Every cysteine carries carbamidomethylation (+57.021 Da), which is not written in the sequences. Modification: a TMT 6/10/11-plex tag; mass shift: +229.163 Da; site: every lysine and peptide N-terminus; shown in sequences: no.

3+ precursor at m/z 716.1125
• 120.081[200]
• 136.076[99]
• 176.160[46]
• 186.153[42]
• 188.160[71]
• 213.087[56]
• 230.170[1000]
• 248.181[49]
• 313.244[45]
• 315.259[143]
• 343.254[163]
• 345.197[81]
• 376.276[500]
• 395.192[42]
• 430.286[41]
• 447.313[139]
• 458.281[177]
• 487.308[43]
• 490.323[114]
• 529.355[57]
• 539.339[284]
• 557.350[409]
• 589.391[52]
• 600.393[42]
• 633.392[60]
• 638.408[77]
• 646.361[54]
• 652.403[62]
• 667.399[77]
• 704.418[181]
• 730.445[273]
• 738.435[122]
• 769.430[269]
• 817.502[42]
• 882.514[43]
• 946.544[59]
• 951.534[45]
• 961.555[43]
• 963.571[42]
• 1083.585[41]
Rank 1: IFVDIEKLPWAK
Chance of being right: 99%
Chemical formula: C96[13C]12H171N18[15N]3O23; Calculated mass: 2145.3170 Da; Precursor mass error: -0.6 ppm; Intensity explained: 57%; Backbone bonds with an ion: 11 of 11; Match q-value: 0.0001; Protein match: Glycogen phosphorylase, liver form (Pygl, Q9ET01); Taxon: Mus musculus; Observed mass: 2145.316 Da; Stretches of unproven order: none
Interpreted peaks:
• 120.081[200] [imm(F)]
• 136.076[99] [unassigned]
• 176.160[46] [unassigned]
• 186.153[42] [unassigned]
• 188.160[71] [unassigned]
• 213.087[56] [unassigned]
• 230.170[1000] [tag ion]
• 248.181[49] [unassigned]
• 313.244[45] [unassigned]
• 315.259[143] [a1]
• 343.254[163] [b1]
• 345.197[81] [unassigned]
• 376.276[500] [y1]
• 395.192[42] [unassigned]
• 430.286[41] [y2-NH3]
• 447.313[139] [y2]
• 458.281[177] [unassigned]
• 487.308[43] [unassigned]
• 490.323[114] [b2]
• 529.355[57] [unassigned]
• 539.339[284] [unassigned]
• 557.350[409] [unassigned]
• 589.391[52] [b3]
• 600.393[42] [internal IEK]
• 633.392[60] [y3]
• 638.408[77] [unassigned]
• 646.361[54] [unassigned]
• 652.403[62] [b7++]
• 667.399[77] [unassigned]
• 704.418[181] [b4]
• 730.445[273] [y4]
• 738.435[122] [unassigned]
• 769.430[269] [unassigned]
• 817.502[42] [b5]
• 882.514[43] [unassigned]
• 946.544[59] [b6]
• 951.534[45] [unassigned]
• 961.555[43] [unassigned]
• 963.571[42] [unassigned]
• 1083.585[41] [unassigned]

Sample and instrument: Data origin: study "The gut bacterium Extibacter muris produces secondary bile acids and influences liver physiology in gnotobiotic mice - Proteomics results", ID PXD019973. In terms of species, the sample is from Mus musculus. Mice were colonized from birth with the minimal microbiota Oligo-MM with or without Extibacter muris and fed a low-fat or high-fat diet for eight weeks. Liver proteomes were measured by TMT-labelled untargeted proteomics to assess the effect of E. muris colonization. Sample conditions: material: liver. Protein digestion was performed with trypsin. MS instrument: Q Exactive HF.